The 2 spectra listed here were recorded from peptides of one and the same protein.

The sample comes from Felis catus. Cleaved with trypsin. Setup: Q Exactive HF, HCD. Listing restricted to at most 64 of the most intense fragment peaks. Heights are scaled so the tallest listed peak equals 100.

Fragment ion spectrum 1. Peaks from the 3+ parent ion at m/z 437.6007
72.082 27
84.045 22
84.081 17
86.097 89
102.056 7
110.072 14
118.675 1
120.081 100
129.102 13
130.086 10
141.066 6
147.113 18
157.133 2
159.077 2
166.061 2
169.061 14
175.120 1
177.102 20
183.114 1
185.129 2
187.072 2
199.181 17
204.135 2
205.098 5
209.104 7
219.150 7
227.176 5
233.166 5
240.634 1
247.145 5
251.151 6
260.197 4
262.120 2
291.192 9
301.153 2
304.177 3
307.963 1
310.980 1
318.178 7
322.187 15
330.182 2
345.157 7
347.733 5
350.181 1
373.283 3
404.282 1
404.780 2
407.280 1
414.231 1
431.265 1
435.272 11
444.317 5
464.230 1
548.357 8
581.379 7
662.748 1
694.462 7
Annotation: [(147.113, "y1"), (260.197, "y2"), (373.283, "y3"), (444.317, "y4"), (581.379, "y5"), (291.192, "y5^2"), (694.462, "y6"), (347.733, "y6^2"), (404.282, "y7^2"), (187.072, "b2"), (129.102, "y1-H2O"), (130.086, "y1-NH3"), (169.061, "b2-H2O"), (102.056, "a1"), (159.077, "a2"), (157.133, "internal AL-CO"), (177.102, "internal GF-CO"), (185.129, "internal AL"), (199.181, "internal LL-CO"), (205.098, "internal GF"), (209.104, "internal HA"), (227.176, "internal LL"), (251.151, "internal LH"), (262.120, "internal GGF"), (322.187, "internal LHA"), (431.265, "internal GFLL"), (435.272, "internal LLHA"), (84.045, "immonium E-H2O"), (84.081, "immonium K-NH3"), (86.097, "immonium L/I"), (110.072, "immonium H"), (120.081, "immonium F")]
Ranking: {"EGGFLLLHALLK": 0.99}

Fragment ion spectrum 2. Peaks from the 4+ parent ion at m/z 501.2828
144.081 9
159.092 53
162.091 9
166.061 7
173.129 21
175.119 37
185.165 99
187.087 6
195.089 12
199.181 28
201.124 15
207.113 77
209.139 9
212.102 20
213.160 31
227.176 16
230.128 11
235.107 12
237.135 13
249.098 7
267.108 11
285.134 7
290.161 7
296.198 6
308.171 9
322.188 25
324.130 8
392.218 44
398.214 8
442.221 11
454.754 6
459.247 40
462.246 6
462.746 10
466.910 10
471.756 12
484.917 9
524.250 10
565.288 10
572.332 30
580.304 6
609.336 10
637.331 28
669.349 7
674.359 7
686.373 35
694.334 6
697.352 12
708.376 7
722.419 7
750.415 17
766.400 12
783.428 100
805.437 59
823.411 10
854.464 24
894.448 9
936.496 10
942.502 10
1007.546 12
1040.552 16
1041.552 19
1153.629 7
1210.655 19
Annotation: [(175.119, "y1"), (322.188, "y2"), (459.247, "y3"), (230.128, "y3^2"), (572.332, "y4"), (686.373, "y5"), (783.428, "y6"), (392.218, "y6^2"), (854.464, "y7"), (1040.552, "y8"), (1153.629, "y9"), (1210.655, "y10"), (674.359, "y11^2"), (213.160, "b2"), (442.221, "y3-NH3"), (669.349, "y5-NH3"), (766.400, "y6-NH3"), (185.165, "a2"), (173.129, "internal LS-CO"), (195.089, "internal HG"), (199.181, "internal LL-CO"), (201.124, "internal LS"), (212.102, "internal PN"), (227.176, "internal LL"), (249.098, "internal EH-H2O"), (267.108, "internal EH"), (285.134, "internal HF"), (308.171, "internal HGL"), (324.130, "internal EHG"), (462.246, "internal PNLH"), (159.092, "immonium W"), (1041.552, "y8 isotope")]
Ranking: {"VLLSLEHGLWAPNLHFR": 0.99}

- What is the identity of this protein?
  Fatty acid synthase (FASN, A0ABI7YDG3).